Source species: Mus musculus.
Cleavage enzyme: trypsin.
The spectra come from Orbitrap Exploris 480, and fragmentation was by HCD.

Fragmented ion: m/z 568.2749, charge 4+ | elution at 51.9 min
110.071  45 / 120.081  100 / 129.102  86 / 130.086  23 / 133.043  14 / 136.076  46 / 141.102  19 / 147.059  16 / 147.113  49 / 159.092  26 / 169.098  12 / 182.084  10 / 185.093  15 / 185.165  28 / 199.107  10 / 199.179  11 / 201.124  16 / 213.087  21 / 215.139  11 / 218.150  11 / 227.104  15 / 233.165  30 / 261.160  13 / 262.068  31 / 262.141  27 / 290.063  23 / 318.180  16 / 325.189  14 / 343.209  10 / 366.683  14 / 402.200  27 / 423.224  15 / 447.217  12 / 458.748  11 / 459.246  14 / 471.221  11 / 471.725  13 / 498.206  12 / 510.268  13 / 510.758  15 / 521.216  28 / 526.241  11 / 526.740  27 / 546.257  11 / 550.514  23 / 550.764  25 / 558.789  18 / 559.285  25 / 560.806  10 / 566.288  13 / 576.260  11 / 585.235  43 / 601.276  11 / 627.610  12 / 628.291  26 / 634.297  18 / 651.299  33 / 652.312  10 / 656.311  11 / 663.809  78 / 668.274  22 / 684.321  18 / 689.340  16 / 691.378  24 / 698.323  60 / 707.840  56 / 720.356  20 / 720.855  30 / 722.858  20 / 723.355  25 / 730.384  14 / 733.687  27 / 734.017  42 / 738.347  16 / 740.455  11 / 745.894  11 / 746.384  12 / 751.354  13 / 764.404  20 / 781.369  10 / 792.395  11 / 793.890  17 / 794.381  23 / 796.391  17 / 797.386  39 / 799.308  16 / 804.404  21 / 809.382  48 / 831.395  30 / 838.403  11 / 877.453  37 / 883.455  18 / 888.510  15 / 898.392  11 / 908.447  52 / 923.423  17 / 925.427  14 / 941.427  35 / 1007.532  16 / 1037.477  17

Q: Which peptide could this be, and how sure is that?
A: APEKEEFLAWQHDLEANDK (prob. 99%)

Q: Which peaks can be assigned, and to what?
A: 110.071 = Imm-H; 120.081 = Imm-F; 129.102 = y(1)-H2O; 130.086 = y(1)-NH3; 141.102 = a(2); 147.113 = y(1); 159.092 = Imm-W; 169.098 = b(2); 262.141 = y(2); 447.217 = y(4); 471.221 = y(8) 2+; 471.725 = y(8) 2+ M+1; 526.241 = y(9)-H2O 2+; 526.740 = y(9)-NH3 2+; 550.514 = y(18) 4+; 550.764 = y(18) 4+ M+1; 576.260 = y(5); 628.291 = y(10) 2+; 663.809 = y(11) 2+; 684.321 = b(6); 689.340 = y(6); 720.356 = y(12) 2+; 720.855 = y(12) 2+ M+1; 733.687 = y(18) 3+; 734.017 = y(18) 3+ M+1; 793.890 = y(13) 2+; 831.395 = b(7); 923.423 = y(8)-H2O; 941.427 = y(8)